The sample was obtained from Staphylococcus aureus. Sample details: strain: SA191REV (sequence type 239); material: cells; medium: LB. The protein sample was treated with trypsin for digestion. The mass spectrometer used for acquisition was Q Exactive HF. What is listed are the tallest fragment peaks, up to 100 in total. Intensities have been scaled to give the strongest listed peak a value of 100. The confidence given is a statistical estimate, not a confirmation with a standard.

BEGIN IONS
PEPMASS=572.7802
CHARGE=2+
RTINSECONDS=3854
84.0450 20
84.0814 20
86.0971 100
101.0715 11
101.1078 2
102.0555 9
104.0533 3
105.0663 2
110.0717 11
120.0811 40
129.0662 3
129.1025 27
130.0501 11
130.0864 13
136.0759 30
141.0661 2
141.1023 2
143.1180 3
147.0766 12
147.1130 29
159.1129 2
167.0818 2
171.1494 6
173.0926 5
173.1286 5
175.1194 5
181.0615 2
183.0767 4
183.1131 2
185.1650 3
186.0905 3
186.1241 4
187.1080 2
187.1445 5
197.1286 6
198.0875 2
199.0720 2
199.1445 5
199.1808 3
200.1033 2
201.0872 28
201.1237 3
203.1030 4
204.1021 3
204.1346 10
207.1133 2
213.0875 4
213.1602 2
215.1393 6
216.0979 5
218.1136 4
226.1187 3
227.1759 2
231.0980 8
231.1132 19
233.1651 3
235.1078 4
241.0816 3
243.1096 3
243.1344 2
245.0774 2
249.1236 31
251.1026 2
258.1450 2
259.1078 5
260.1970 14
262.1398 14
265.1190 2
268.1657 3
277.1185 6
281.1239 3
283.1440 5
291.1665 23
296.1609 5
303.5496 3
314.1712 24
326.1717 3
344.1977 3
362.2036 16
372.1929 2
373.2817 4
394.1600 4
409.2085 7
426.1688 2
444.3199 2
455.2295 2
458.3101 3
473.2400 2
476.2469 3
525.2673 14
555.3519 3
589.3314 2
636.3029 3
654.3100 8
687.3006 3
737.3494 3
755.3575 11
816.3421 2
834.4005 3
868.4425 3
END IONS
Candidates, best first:
* EFLTEYASGK [99%]
Chemical formula: C52H77N11O18
Calculated mass: 1143.5448 Da
Precursor error: +0.9 ppm
Share of listed intensity explained: 61%
Measured neutral mass: 1143.546 Da
Stretches of unproven order: E1-F2
Labelled peaks: immonium E-H2O = 84.0450; immonium K-NH3 = 84.0814; immonium L/I = 86.0971; immonium K = 101.1078; a1+ = 102.0555; immonium F = 120.0811; y1-H2O+ = 129.1025; y1-NH3+ = 130.0864; immonium Y = 136.0759; y1+ = 147.1130; y2-H2O+ = 186.1241; y2-NH3+ = 187.1080; internal LT-CO = 187.1445; internal LT-H2O = 197.1286; internal ASG-H2O = 198.0875; internal TE-CO = 203.1030; y2+ = 204.1346; internal YA-CO = 207.1133; internal TE-H2O = 213.0875; internal LT = 215.1393; internal ASG = 216.0979; internal TE = 231.0980; internal YA = 235.1078; a2+ = 249.1236; b2-H2O+ = 259.1078; b2+ = 277.1185; y3+ = 291.1665; y4+ = 362.2036; b3-H2O+ = 372.1929; internal TEY = 394.1600; b4-H2O+ = 473.2400; y5+ = 525.2673; y6-H2O+ = 636.3029; y6+ = 654.3100; y7-H2O+ = 737.3494; y7+ = 755.3575; y8+ = 868.4425